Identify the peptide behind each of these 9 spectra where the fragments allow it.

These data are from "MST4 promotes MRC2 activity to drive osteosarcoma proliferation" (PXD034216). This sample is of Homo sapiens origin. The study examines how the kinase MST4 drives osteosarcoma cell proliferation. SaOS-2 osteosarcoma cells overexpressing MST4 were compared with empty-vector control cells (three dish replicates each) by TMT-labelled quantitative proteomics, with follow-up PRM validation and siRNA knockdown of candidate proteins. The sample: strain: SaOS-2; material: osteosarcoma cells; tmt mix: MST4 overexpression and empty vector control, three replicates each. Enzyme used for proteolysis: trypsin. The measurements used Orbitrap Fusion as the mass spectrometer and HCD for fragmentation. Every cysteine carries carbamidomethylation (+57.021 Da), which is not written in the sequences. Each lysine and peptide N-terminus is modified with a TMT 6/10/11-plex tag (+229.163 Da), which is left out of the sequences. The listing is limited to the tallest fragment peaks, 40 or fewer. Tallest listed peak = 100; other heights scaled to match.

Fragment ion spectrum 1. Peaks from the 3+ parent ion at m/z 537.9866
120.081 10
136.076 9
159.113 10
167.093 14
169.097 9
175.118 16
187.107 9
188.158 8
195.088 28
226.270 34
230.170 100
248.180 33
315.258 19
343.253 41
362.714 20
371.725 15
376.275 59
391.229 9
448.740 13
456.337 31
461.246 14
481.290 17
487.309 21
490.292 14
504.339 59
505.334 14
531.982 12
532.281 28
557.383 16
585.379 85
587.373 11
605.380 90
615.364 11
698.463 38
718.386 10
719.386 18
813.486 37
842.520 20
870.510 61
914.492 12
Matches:
1. LLELN[Deamidated]GHTQK 99%
Modified residues: deamidation on N5 | Bond coverage: 8 of 9
Fragment ions: 167.093 is int. GH-CO, 195.088 is int. GH, 230.170 is cleaved tag, 315.258 is a1, 343.253 is b1, 362.714 is y4-H2O²⁺, 371.725 is y4²⁺, 376.275 is y1, 391.229 is y5-H2O²⁺, 448.740 is y6-H2O²⁺, 456.337 is b2, 487.309 is y2-NH3, 531.982 is p-H2O³⁺, 557.383 is a3, 585.379 is b3, 587.373 is y3-H2O, 605.380 is y3, 698.463 is b4, 813.486 is b5, 842.520 is a6, 870.510 is b6, 914.492 is y6

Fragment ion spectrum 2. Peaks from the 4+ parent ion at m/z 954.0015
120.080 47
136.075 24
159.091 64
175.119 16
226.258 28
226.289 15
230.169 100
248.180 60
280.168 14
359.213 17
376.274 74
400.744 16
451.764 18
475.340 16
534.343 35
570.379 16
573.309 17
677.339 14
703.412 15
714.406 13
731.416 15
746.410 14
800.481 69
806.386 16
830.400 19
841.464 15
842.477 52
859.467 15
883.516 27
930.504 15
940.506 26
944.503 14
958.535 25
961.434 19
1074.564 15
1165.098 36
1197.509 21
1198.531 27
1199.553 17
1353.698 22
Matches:
1. EVDEQMLN[Deamidated]VQNKNSSYFVEWIPNNVK 35%
2. EVDEQMLNVQN[Deamidated]KNSSYFVEWIPNNVK 25%
3. EVDEQMLNVQNKNSSYFVEWIPNNVK isolated at M+1 15%
4. EVDEQMLNVQNKN[Deamidated]SSYFVEWIPNNVK 10%
Fragment ions (first sequence): 120.080 is immonium F, 136.075 is immonium Y, 159.091 is immonium W, 230.169 is cleaved tag, 359.213 is b1, 376.274 is y1, 400.744 is y5²⁺, 475.340 is y2, 573.309 is b3, 714.406 is int. QNKN, 800.481 is y5, 830.400 is b5, 944.503 is b12²⁺, 961.434 is b6

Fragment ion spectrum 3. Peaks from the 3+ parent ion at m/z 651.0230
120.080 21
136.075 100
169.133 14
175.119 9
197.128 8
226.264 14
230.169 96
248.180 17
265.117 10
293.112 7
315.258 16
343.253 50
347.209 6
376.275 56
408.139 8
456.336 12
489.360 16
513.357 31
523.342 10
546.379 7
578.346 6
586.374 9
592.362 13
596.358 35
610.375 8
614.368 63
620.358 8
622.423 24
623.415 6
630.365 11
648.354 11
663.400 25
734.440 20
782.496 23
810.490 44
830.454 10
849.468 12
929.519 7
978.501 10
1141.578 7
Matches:
1. LPSSPVYEDAAS[Dehydrated]FK 85%
Modified residues: dehydration on S12 | Bond coverage: 10 of 13
Fragment ions: 120.080 is immonium F, 136.075 is immonium Y, 169.133 is int. PV-CO, 197.128 is int. PV, 230.169 is cleaved tag, 265.117 is int. YE-CO, 293.112 is int. YE, 315.258 is a1, 343.253 is b1, 376.275 is y1, 408.139 is int. YED, 523.342 is y2, 586.374 is a4, 592.362 is y3, 596.358 is b4-H2O, 614.368 is b4, 663.400 is y4, 734.440 is y5, 782.496 is a6, 810.490 is b6, 849.468 is y6, 978.501 is y7, 1141.578 is y8

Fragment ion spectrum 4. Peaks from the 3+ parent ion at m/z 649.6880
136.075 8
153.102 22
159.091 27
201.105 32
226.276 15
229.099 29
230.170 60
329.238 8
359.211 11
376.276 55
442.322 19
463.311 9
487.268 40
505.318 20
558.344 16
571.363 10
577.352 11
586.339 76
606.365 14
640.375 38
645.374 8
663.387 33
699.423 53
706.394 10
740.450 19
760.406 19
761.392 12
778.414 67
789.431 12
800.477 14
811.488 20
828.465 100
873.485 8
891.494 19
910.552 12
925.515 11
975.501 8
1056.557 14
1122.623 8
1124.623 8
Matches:
1. EQVLEPMLN[Deamidated]GTEK 99%
Modified residues: deamidation on N9 | Bond coverage: 12 of 12
Fragment ions: 201.105 is int. PM-CO, 229.099 is int. PM, 230.170 is cleaved tag, 359.211 is b1, 376.276 is y1, 487.268 is b2, 505.318 is y2, 558.344 is a3, 586.339 is b3, 606.365 is y3, 645.374 is y4-H2O, 663.387 is y4, 699.423 is b4, 760.406 is y5-H2O, 761.392 is y5-NH3, 778.414 is y5, 828.465 is b5, 873.485 is y6-H2O, 891.494 is y6, 925.515 is b6, 1056.557 is b7

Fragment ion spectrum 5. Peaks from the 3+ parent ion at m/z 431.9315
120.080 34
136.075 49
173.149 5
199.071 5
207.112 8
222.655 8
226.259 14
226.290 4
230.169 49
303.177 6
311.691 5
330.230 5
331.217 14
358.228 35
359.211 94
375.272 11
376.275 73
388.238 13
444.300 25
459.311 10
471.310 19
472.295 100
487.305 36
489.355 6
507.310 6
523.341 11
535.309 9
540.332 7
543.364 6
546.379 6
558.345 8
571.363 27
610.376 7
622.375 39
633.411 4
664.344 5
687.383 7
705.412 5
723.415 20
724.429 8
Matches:
1. EIVTYT[Dehydrated]K 90%
Modified residues: dehydration on T6 | Bond coverage: 6 of 6
Fragment ions: 136.075 is immonium Y, 230.169 is cleaved tag, 303.177 is y3-NH3²⁺, 311.691 is y3²⁺, 331.217 is a1, 359.211 is b1, 376.275 is y1, 444.300 is a2, 459.311 is y2, 472.295 is b2, 543.364 is a3, 571.363 is b3, 622.375 is y3, 705.412 is y4-H2O, 723.415 is y4

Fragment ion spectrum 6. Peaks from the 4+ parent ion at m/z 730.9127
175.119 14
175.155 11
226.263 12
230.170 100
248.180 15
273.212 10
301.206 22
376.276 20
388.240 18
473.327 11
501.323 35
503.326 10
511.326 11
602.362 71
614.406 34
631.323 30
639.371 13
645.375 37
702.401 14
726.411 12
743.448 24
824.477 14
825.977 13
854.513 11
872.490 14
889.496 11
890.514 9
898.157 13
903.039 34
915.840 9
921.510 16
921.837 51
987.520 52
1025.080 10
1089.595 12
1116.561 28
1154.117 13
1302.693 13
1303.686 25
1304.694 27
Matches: not identified

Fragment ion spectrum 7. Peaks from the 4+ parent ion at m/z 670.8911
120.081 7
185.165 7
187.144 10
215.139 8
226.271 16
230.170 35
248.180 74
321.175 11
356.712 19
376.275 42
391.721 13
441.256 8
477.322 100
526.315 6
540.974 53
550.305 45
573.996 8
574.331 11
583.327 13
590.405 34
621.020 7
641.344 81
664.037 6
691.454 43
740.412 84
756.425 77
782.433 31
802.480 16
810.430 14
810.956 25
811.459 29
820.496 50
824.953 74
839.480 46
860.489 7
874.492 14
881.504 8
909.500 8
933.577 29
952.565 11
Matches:
1. Q[Ammonia-loss]KGDVVLQSDHVIETLTK 20%
2. QKGDVVLQ[Ammonia-loss]SDHVIETLTK 20%
Too few site-determining ions to place the modification firmly.
Fragment ions (first sequence): 187.144 is int. TL-CO, 215.139 is int. TL, 230.170 is cleaved tag, 376.275 is y1, 477.322 is y2, 526.315 is b6-NH3²⁺, 550.305 is b11³⁺, 583.327 is b12³⁺, 590.405 is y3, 621.020 is b13³⁺, 664.037 is b14³⁺, 691.454 is y4, 756.425 is b10²⁺, 802.480 is y5-H2O, 820.496 is y5, 824.953 is b11²⁺, 874.492 is b12²⁺, 933.577 is y6

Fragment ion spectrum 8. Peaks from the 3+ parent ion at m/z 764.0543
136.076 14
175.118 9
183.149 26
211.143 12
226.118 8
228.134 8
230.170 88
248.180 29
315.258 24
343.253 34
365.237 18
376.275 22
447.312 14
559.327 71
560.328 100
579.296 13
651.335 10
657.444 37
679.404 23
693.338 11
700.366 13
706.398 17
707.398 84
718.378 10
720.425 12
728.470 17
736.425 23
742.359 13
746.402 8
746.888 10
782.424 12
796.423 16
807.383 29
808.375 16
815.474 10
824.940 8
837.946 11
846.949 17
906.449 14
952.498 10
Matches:
1. FDSNNVVLIEDN[Deamidated]GNPVGTR 60%
Fragment ions: 175.118 is y1, 230.170 is cleaved tag, 579.296 is b3, 693.338 is b4, 700.366 is y7, 807.383 is b5, 906.449 is b6

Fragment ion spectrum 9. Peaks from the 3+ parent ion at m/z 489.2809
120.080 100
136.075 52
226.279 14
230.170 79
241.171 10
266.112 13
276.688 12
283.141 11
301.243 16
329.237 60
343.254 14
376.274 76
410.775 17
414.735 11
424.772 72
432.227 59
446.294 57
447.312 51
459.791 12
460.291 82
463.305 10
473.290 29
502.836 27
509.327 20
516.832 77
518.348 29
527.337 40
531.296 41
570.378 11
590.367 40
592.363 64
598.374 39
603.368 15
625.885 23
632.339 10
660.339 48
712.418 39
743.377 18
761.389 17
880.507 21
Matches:
1. SDVETIFS[Dehydrated]K 70%
Fragment ions: 120.080 is immonium F, 230.170 is cleaved tag, 376.274 is y1, 432.227 is b2, 531.296 is b3, 592.363 is y3, 632.339 is a4, 660.339 is b4, 743.377 is b5-H2O, 761.389 is b5